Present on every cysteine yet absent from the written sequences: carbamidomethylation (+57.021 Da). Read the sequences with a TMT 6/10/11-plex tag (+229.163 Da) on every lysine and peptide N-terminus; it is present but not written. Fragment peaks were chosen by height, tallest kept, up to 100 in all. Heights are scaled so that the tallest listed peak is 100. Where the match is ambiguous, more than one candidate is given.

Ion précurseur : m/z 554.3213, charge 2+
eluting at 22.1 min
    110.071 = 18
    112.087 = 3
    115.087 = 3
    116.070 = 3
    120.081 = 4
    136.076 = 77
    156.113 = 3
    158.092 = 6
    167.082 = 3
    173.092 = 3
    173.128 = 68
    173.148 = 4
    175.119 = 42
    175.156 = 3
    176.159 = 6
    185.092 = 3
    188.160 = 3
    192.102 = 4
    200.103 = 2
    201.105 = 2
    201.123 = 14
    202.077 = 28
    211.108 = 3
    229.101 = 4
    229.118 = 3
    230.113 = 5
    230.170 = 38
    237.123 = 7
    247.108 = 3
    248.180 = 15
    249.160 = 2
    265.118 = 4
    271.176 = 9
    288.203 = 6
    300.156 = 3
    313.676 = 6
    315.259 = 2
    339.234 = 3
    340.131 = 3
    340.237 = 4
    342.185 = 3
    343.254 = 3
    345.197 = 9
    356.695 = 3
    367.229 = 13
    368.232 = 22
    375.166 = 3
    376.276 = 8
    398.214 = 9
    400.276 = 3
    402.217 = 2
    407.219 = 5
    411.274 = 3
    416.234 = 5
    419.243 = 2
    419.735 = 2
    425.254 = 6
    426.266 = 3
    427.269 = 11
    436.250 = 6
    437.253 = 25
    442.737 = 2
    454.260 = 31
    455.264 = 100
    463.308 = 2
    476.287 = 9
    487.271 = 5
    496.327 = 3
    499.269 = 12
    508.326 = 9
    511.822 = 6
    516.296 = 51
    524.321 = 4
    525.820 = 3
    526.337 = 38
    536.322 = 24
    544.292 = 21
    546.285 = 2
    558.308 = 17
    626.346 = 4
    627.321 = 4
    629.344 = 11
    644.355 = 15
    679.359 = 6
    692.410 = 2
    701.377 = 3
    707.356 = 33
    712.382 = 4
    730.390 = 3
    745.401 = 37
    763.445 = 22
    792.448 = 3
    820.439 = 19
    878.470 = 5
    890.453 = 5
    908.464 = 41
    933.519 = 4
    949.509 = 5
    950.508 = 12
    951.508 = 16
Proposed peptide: N(deam)AQYIIR
ID confidence: secure
Elemental formula: C47[13C]4H83N12[15N]O14 | Precursor error: -0.6 ppm | Explained intensity: 31% | Observed mass: 1106.628 Da | Order taken from the database: none
Labelled peaks: 112.087 (immonium R-NH3), 136.076 (immonium Y), 158.092 (y1-NH3), 175.119 (y1), 230.170 (tag ion), 271.176 (y2-NH3), 288.203 (y2), 345.197 (b1), 416.234 (b2), 516.296 (a3), 544.292 (b3), 679.359 (a4), 692.410 (y5), 707.356 (b4), 763.445 (y6), 792.448 (a5), 820.439 (b5), 933.519 (b6)

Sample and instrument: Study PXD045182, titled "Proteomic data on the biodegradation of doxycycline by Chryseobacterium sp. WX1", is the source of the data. Species sampled: Chryseobacterium sp. P567. Proteins were digested with trypsin. Fragment spectra were generated by HCD and measured on Orbitrap Exploris 480.